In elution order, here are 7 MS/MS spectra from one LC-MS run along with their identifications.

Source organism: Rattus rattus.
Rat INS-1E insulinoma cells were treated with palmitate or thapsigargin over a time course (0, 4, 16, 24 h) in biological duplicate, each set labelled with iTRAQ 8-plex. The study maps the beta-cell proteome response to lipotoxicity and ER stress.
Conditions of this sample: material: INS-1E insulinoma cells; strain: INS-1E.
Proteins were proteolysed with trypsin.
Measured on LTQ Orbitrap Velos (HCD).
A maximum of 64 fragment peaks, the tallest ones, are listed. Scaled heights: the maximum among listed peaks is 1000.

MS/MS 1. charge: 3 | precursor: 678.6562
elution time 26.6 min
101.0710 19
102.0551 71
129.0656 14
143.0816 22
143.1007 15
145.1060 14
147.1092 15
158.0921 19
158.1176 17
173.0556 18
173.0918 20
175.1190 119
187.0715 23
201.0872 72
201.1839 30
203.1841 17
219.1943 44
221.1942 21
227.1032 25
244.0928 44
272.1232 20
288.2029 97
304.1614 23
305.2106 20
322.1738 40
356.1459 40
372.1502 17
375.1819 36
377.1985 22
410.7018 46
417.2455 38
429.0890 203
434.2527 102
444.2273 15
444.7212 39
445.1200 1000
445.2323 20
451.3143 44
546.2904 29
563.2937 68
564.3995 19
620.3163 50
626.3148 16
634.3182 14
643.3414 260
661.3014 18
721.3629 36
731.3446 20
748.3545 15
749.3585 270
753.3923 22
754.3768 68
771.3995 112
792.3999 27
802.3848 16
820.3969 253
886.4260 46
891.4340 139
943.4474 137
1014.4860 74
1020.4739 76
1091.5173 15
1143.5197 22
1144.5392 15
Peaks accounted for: 175.12 (y1); 288.20 (y2); 417.25 (y3); 546.29 (y4); 643.34 (y5); 322.17 (y5++); 771.40 (y6); 886.43 (y7); 943.45 (y8); 1014.49 (y9); 1143.52 (y10); 434.25 (b1); 563.29 (b2); 620.32 (b3); 749.36 (b4); 820.40 (b5); 891.43 (b6); 1020.47 (b7); 1091.52 (b8); 158.09 (y1-NH3); 626.31 (y5-NH3); 753.39 (y6-H2O); 754.38 (y6-NH3); 377.20 (y6-H2O++); 731.34 (b4-H2O); 802.38 (b5-H2O); 721.36 (a4); 792.40 (a5); 129.07 (internal AG); 143.08 (internal AA); 173.06 (internal GD); 173.09 (internal EA-CO); 187.07 (internal EG); 201.09 (internal EA); 227.10 (internal PE); 244.09 (internal DQ); 272.12 (internal EAA); 356.15 (internal PEE); 372.15 (internal AGDQ); 101.07 (Q immonium); 102.06 (E immonium); 305.21 (tag ion); 1144.54 (y10 13C)
Assignment: (itraq8)-EEGEAAEAGDQPEELR [99%]
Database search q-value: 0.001
Precursor neutral mass: 2032.947 Da

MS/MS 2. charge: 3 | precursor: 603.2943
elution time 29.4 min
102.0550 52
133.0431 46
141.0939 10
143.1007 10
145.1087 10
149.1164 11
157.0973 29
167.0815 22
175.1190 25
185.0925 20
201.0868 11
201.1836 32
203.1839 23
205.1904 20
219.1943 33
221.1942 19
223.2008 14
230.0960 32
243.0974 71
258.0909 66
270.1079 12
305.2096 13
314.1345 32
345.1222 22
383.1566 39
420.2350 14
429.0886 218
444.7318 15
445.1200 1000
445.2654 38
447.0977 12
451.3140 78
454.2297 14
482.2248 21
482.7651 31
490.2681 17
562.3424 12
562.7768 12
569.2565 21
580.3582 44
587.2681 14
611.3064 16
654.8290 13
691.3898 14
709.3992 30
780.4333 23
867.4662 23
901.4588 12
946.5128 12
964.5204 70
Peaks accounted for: 451.31 (y1); 580.36 (y2); 709.40 (y3); 780.43 (y4); 867.47 (y5); 964.52 (y6); 482.77 (y6++); 562.78 (y7++); 611.31 (y8++); 654.83 (y9++); 243.10 (b2); 314.13 (b3); 587.27 (b6); 562.34 (y2-H2O); 691.39 (y3-H2O); 946.51 (y6-H2O); 383.16 (b4-H2O); 482.22 (b5-H2O); 569.26 (b6-H2O); 345.12 (internal SPC(cam)); 102.06 (E immonium); 133.04 (C(cam) immonium); 305.21 (tag ion)
Assignment: (ac)-AEASVSPC(cam)PSAEEK(itraq8) [99%]
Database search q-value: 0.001
Precursor neutral mass: 1806.861 Da

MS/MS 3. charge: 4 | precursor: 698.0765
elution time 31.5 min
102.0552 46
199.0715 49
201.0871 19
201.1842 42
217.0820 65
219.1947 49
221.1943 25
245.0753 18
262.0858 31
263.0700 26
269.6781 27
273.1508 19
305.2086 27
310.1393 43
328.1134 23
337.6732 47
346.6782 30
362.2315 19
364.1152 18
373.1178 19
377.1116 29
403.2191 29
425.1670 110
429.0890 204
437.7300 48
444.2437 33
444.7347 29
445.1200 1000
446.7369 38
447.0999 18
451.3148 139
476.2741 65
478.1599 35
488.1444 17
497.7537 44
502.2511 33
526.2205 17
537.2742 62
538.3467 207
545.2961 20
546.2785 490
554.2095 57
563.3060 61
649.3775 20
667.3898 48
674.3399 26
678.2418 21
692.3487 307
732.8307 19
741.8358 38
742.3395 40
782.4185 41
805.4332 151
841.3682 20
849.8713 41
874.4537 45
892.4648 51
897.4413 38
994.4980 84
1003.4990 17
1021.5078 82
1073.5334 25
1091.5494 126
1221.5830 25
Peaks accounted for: 451.31 (y1); 538.35 (y2); 269.68 (y2++); 667.39 (y3); 782.42 (y4); 897.44 (y5); 994.50 (y6); 497.75 (y6++); 1091.55 (y7); 546.28 (y7++); 362.23 (b1); 476.27 (b2); 563.31 (b3); 692.35 (b4); 805.43 (b5); 892.46 (b6); 1021.51 (b7); 1221.58 (b9); 649.38 (y3-H2O); 1073.53 (y7-H2O); 537.27 (y7-H2O++); 545.30 (b3-H2O); 674.34 (b4-H2O); 874.45 (b6-H2O); 1003.50 (b7-H2O); 199.07 (internal SE-H2O); 201.09 (internal EA); 217.08 (internal SE); 245.08 (internal DE); 262.09 (internal NM(ox)); 263.07 (internal M(ox)D); 310.14 (internal PPD); 328.11 (internal PDD); 364.12 (internal M(ox)DT); 377.11 (internal NM(ox)D); 425.17 (internal PPDD); 478.16 (internal NM(ox)DT); 554.21 (internal PPDDE); 102.06 (E immonium); 305.21 (tag ion)
Assignment: (itraq8)-GNSELSEAENM(ox)DTPPDDESK(itraq8) [99%]
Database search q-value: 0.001
Precursor neutral mass: 2788.277 Da

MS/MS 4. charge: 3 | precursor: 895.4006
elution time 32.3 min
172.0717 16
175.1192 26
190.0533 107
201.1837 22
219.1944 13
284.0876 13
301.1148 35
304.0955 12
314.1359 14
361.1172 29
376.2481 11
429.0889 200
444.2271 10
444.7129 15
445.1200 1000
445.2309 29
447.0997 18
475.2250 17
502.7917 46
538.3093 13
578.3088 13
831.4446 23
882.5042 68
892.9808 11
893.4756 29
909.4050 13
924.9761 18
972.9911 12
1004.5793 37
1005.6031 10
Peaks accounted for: 175.12 (y1); 475.23 (y4); 1004.58 (y6); 502.79 (y6++); 538.31 (y7++); 924.98 (y14++); 190.05 (b1); 304.10 (b2); 361.12 (b3); 892.98 (y14-CH4SO++)
Assignment: (ac)-M(ox)NGEADC(cam)PTDLEM(ox)AAPK(itraq8)GQDR [90%]
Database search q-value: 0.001
Precursor neutral mass: 2683.180 Da

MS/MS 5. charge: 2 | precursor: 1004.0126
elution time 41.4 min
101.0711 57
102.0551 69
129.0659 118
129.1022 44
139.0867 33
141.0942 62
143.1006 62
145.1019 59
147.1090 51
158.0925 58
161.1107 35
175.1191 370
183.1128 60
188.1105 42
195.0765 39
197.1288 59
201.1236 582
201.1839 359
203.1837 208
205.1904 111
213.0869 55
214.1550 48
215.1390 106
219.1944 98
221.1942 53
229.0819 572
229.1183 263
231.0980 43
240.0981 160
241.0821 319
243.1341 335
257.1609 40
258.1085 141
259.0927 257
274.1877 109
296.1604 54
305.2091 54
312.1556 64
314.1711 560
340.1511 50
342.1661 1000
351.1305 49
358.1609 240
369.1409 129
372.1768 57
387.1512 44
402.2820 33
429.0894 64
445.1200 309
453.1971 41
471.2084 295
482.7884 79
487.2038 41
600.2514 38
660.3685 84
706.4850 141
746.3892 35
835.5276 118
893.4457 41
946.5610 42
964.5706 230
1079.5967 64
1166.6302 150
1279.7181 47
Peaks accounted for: 175.12 (y1); 274.19 (y2); 706.49 (y3); 835.53 (y4); 964.57 (y5); 1079.60 (y6); 1166.63 (y7); 1279.72 (y8); 229.08 (b2); 342.17 (b3); 471.21 (b4); 600.25 (b5); 158.09 (y1-NH3); 257.16 (y2-NH3); 946.56 (y5-H2O); 453.20 (b4-H2O); 314.17 (a3); 183.11 (internal LS-H2O); 201.12 (internal LS); 215.14 (internal LE-CO); 229.12 (internal DL); 231.10 (internal EE-CO); 240.10 (internal EQ-H2O); 241.08 (internal EE-H2O); 243.13 (internal LE); 258.11 (internal EQ); 259.09 (internal EE); 340.15 (internal DLE-H2O); 358.16 (internal DLE); 369.14 (internal EEQ-H2O); 372.18 (internal LEE); 387.15 (internal EEQ); 487.20 (internal DLEE); 101.07 (Q immonium); 102.06 (E immonium); 305.21 (tag ion)
Assignment: (ac)-ADLEEQLSDEEK(itraq8)VR [99%]
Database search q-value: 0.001
Precursor neutral mass: 2006.011 Da

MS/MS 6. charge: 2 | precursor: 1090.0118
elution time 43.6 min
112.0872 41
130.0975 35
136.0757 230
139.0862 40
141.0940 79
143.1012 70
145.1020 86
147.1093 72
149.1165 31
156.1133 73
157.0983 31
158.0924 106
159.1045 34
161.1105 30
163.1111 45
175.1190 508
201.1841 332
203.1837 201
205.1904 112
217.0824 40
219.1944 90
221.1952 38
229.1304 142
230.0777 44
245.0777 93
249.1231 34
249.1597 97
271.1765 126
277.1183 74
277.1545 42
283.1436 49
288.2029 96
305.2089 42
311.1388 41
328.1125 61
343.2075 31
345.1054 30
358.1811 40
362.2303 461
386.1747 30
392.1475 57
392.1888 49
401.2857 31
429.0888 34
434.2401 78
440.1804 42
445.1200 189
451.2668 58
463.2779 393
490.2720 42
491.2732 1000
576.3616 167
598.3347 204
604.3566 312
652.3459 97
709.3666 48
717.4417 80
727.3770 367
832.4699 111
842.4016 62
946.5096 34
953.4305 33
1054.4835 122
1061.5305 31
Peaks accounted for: 175.12 (y1); 288.20 (y2); 451.27 (y3); 598.33 (y4); 727.38 (y5); 842.40 (y6); 362.23 (b1); 491.27 (b2); 604.36 (b3); 717.44 (b4); 832.47 (b5); 946.51 (b6); 1061.53 (b7); 158.09 (y1-NH3); 271.18 (y2-NH3); 434.24 (y3-NH3); 709.37 (y5-H2O); 953.43 (y7-H2O); 1054.48 (y8-CH4SO); 463.28 (a2); 576.36 (a3); 217.08 (internal ED-CO); 230.08 (internal DN); 245.08 (internal ED); 249.12 (internal EF-CO); 249.16 (internal YL-CO); 277.12 (internal EF); 277.15 (internal YL); 283.14 (internal FY-CO); 311.14 (internal FY); 345.11 (internal DND); 392.15 (internal DEF); 440.18 (internal EFY); 112.09 (R-NH3 immonium); 136.08 (Y immonium); 305.21 (tag ion)
Assignment: (itraq8)-GEIIDNDM(ox)EDEFYLR [99%]
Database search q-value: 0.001
Precursor neutral mass: 2178.009 Da

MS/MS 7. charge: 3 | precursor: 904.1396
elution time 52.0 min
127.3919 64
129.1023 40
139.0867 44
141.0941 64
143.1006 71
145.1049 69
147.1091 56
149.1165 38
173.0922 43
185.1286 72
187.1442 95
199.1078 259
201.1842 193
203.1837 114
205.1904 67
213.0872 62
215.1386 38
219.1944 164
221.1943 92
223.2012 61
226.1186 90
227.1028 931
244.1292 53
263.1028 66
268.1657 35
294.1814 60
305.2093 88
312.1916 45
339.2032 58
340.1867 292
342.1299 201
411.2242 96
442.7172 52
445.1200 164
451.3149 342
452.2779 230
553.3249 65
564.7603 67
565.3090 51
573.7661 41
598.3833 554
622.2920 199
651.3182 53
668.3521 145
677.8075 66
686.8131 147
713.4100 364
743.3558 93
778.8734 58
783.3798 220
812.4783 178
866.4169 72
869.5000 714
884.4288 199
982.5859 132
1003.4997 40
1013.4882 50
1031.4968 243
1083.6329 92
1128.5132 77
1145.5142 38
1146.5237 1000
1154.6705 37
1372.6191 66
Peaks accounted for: 451.31 (y1); 598.38 (y2); 713.41 (y3); 812.48 (y4); 869.50 (y5); 982.59 (y6); 1083.63 (y7); 1154.67 (y8); 452.28 (b1); 553.32 (b2); 668.35 (b3); 783.38 (b4); 884.43 (b5); 1031.50 (b6); 1146.52 (b7); 1372.62 (b9); 866.42 (b5-H2O); 1013.49 (b6-H2O); 1128.51 (b7-H2O); 1003.50 (a6); 173.09 (internal AT); 185.13 (internal LA); 187.14 (internal TI-CO); 199.11 (internal PE-CO); 213.09 (internal DP); 215.14 (internal TI); 226.12 (internal AAT-H2O); 227.10 (internal PE); 244.13 (internal AAT); 263.10 (internal FD); 340.19 (internal PEL); 342.13 (internal DPE); 411.22 (internal PELA); 305.21 (tag ion)
Assignment: (itraq8)-FTDDTFDPELAATIGVDFK(itraq8) [99%]
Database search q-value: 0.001
Precursor neutral mass: 2709.397 Da